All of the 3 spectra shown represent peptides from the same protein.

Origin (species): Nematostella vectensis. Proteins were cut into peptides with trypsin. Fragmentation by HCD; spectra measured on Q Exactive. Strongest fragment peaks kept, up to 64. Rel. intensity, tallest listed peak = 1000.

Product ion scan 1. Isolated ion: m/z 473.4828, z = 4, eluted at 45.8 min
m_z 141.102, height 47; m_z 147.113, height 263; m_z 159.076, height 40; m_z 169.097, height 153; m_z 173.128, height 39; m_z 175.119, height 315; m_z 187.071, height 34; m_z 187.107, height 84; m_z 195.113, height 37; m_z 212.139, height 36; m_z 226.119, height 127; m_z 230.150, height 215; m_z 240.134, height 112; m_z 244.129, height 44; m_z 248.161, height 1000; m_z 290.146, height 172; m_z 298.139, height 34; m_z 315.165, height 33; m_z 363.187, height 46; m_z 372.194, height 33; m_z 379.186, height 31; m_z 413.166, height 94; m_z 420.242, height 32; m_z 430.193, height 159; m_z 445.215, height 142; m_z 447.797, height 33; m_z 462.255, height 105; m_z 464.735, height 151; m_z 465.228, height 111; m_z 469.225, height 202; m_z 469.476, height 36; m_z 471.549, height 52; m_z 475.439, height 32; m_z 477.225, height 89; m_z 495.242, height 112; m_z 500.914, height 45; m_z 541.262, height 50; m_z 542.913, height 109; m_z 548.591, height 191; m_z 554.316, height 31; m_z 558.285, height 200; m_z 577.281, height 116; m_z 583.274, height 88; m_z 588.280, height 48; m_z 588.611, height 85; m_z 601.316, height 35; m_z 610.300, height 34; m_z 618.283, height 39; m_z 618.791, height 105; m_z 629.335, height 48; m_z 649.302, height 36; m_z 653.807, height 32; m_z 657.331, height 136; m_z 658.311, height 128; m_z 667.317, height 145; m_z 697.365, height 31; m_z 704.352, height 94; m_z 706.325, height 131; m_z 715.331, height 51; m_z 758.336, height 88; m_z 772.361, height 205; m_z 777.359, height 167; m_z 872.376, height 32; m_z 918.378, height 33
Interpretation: KGEDKPAMEKAEDVDTK
Probability correct: 0.99
Explained peaks: y2 at 248.161, y1 at 147.113, y2-H2O at 230.150, parent-NH3^4 at 469.225, b5 at 558.285, b15^3 at 548.591, y7 at 777.359, b4 at 430.193, b2-NH3 at 169.097, y12^2 at 667.317, y12^3 at 445.215, y6 at 706.325, y12-H2O^2 at 658.311, y5 at 577.281, y4 at 462.255, y11^2 at 618.791, b4-NH3 at 413.166, b13^3 at 477.225, y10^2 at 583.274, y16^3 isotope at 588.611, b13^2 at 715.331, b5-NH3 at 541.262, y16^3 at 588.280, y3 at 363.187, DK internal at 244.129, GE-CO internal at 159.076, parent-NH3^4 isotope at 469.476, b12-NH3^2 at 649.302, GE internal at 187.071, b3-NH3 at 298.139, b10^3 at 372.194, b3 at 315.165

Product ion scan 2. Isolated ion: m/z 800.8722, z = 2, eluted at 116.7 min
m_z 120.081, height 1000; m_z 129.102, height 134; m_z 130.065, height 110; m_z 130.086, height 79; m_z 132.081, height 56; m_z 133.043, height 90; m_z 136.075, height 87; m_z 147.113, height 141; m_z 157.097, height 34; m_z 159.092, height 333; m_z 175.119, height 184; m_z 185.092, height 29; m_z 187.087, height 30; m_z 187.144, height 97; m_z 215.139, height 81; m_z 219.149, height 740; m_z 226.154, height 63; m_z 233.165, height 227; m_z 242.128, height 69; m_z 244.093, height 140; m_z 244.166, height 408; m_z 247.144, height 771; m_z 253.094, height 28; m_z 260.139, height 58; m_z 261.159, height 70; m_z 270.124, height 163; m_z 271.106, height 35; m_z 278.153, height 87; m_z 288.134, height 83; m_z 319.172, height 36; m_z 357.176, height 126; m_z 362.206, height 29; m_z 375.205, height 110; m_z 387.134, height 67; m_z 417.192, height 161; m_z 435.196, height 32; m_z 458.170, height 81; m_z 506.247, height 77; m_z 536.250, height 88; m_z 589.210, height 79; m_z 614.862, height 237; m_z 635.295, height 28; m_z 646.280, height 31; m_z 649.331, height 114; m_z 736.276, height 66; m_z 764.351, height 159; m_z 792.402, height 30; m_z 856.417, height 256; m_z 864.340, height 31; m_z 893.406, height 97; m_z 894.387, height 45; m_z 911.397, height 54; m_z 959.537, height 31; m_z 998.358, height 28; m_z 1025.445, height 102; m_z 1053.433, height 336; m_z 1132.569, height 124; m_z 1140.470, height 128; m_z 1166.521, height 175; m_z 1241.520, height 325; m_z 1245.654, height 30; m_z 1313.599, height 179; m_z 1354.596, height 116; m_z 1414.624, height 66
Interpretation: VFITDNFEEMMPK
Probability correct: 0.99
Explained peaks: imm. F at 120.081, b2 at 247.144, a2 at 219.149, y2 at 244.166, y10 at 1241.520, FI-CO internal at 233.165, y1 at 147.113, y1-H2O at 129.102, y9 at 1140.470, y11 at 1354.596, y3 at 375.205, y8 at 1025.445, IT-CO internal at 187.144, IT internal at 215.139, y1-NH3 at 130.086, y4 at 506.247, FI internal at 261.159, y2-H2O at 226.154, y7 at 911.397, FIT internal at 362.206, y5 at 635.295

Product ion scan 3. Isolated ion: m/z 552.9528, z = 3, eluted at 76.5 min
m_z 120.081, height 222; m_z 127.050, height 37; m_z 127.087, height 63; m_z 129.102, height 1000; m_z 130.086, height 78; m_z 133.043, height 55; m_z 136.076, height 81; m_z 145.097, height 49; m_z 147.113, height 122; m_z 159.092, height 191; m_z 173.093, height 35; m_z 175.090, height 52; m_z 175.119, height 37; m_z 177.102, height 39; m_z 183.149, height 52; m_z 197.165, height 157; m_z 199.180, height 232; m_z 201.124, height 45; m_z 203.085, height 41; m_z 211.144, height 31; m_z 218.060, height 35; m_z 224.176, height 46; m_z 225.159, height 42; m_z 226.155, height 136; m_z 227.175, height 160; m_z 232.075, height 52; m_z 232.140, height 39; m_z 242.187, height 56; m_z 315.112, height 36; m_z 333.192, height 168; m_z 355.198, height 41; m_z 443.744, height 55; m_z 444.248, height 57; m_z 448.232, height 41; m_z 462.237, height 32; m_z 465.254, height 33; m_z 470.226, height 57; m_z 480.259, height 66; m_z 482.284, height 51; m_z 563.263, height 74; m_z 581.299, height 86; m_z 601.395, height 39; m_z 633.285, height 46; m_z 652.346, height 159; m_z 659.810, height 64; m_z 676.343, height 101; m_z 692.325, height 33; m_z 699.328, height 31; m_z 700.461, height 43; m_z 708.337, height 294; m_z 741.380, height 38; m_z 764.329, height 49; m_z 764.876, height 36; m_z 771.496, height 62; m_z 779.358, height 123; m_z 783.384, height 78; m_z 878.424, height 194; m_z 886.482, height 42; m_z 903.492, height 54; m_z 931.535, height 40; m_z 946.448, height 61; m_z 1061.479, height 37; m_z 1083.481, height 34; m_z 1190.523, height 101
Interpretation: KIPKEDYMATFWK
Probability correct: 0.99
Explained peaks: y1-H2O at 129.102, y11^2 at 708.337, imm. F at 120.081, imm. W at 159.092, y2 at 333.192, y5 at 652.346, y1 at 147.113, y9 at 1190.523, imm. Y at 136.076, y6 at 783.384, y1-NH3 at 130.086, y3 at 480.259, y10^2 at 659.810, y7 at 946.448, PKED internal at 470.226, b2 at 242.187, PKEDYM internal at 764.329, PKEDY internal at 633.285, b2-H2O at 224.176, b2-NH3 at 225.159, PKE internal at 355.198, y8 at 1061.479, y12^2 at 764.876, y11-H2O^2 at 699.328

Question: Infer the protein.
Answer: Histidine kinase/HSP90-like ATPase domain-containing protein (NEMVEDRAFT_v1g181671, A7RT97).

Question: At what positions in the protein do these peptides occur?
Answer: VFITDNFEEMMPK (432-444), KIPKEDYMATFWK (490-502), KGEDKPAMEKAEDVDTK (800-816).

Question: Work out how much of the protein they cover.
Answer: 5% of the protein: 43 of 847 residues.